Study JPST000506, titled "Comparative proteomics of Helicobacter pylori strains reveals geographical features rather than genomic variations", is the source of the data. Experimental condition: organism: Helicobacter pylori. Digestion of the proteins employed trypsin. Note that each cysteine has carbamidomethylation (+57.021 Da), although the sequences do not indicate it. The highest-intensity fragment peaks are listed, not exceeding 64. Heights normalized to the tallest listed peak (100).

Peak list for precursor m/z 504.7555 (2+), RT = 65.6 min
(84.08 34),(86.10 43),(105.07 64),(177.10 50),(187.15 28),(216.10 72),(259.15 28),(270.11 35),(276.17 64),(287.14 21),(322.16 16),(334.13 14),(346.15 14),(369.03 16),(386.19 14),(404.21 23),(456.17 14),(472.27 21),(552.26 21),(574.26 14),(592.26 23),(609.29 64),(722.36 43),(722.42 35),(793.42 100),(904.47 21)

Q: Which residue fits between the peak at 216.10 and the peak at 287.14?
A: The gap amounts to 71.04; the matching residue is alanine (A) at residue mass 71.04.

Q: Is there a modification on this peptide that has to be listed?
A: No, there is none to report.

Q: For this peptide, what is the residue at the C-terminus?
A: Arginine, symbol R.

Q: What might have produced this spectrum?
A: SQALGFETR
Reliability: confident, 98%

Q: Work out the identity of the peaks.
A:
y2 +TR	276.17
y5 +GFE	609.29
y7 +AL	793.42
b2 +SQ	216.10
b3 +A	287.14
y8-NH3	904.47
b3-NH3	270.11

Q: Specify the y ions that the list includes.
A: y2, y5 and y7.

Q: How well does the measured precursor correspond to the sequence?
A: A theoretical m/z of 504.7591 puts the error at -7.1 ppm.

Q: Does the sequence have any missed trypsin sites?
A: No missed sites.